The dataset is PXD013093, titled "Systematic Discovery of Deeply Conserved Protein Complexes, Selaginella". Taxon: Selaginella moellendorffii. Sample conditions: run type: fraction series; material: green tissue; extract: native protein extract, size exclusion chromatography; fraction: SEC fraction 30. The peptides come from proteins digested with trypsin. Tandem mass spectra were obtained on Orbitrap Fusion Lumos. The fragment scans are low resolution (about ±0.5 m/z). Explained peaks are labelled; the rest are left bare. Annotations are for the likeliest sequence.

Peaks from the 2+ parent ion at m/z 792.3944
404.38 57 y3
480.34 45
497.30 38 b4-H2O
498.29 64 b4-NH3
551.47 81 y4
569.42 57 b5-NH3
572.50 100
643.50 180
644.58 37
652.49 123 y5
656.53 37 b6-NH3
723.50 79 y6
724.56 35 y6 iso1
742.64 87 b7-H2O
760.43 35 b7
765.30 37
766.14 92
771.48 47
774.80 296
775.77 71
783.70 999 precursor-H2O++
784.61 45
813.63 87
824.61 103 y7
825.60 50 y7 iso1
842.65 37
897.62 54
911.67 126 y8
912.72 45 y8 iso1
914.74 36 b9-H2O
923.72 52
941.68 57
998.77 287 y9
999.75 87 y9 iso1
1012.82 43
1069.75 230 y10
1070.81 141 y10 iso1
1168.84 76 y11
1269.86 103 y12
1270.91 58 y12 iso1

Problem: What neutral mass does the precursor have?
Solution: M = (m/z − 1.00728) × 2 = 1582.774 Da.

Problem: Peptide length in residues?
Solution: It has 14 residues.

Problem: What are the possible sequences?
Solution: QWTVASSTATFTQR
Assignment confidence: confident, 99%

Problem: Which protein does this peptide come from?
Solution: MACPF domain-containing protein (SELMODRAFT_404583, D8QVT0), residues 187 to 200 (not unique: other genes encoding it, 6).